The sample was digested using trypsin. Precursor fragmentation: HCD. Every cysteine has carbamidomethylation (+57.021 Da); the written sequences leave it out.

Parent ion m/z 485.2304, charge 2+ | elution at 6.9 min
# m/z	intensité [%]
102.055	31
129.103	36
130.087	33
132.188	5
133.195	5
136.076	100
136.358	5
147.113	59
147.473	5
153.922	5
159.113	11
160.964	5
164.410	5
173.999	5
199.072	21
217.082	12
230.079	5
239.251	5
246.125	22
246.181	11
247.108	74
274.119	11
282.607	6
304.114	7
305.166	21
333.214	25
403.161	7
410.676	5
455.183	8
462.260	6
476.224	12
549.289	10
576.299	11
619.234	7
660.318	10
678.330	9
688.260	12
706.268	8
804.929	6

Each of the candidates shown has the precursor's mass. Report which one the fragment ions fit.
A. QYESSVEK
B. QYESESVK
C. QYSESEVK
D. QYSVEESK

Best fit: B

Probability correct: 99%
Annotation: [(102.055, "imm(E)"), (129.103, "y1-H2O"), (130.087, "y1-NH3"), (136.076, "imm(Y)"), (147.113, "y1"), (199.072, "internal-ES-H2O"), (217.082, "internal-ES"), (246.181, "y2"), (274.119, "b2-H2O"), (304.114, "internal-SES"), (333.214, "y3"), (403.161, "b3-H2O"), (462.260, "y4"), (476.224, "precursor-H2O++"), (549.289, "y5"), (619.234, "b5-H2O"), (660.318, "y6-H2O"), (678.330, "y6"), (706.268, "b6-H2O")]